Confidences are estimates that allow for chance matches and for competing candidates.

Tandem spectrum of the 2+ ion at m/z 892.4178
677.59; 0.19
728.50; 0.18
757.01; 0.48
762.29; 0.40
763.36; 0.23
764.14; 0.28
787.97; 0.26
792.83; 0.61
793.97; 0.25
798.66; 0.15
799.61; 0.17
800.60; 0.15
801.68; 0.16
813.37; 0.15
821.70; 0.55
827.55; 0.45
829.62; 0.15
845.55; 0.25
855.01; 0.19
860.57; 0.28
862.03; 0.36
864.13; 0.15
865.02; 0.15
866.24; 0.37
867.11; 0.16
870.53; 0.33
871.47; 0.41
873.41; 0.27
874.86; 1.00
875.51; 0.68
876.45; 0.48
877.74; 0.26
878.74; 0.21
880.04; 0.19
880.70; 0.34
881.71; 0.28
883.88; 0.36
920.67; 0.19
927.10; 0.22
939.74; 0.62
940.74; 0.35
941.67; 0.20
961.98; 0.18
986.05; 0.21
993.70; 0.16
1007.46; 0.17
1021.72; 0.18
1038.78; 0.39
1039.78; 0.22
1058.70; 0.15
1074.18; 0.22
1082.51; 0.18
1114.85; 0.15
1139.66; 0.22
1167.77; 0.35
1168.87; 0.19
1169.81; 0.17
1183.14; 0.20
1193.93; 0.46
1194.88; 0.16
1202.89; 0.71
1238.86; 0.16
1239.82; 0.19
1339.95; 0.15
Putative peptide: EEWTAEVFDLELM(+15.99)R
Reliability: almost certain
PTMs: oxidation on M13
Calculated monoisotopic mass: 1782.8135 Da
Share of listed intensity explained: 24%
Backbone bonds with an ion: 7 of 13
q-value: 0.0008
Precursor neutral mass: 1782.821 Da
Residues whose order the peaks leave open: E1-W3, L10-R14
Ions assigned: [(677.59, "y5+"), (728.50, "b6-H2O+"), (792.83, "y6+"), (793.97, "y6+ 13C"), (845.55, "b7+"), (883.88, "precursor-H2O++"), (939.74, "y7+"), (940.74, "y7+ 13C"), (1021.72, "y8-NH3+"), (1038.78, "y8+"), (1039.78, "y8+ 13C"), (1167.77, "y9+"), (1168.87, "y9+ 13C"), (1238.86, "y10+"), (1339.95, "y11+")]

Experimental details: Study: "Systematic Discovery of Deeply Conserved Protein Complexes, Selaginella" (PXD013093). Sample source (organism): Selaginella moellendorffii. Sample details: run type: fraction series; material: green tissue; extract: native protein extract, size exclusion chromatography; fraction: SEC fraction 04. The peptides result from digestion with trypsin. The instrument was Orbitrap Fusion Lumos. Fragments were measured at unit resolution, so match them within 0.5 m/z.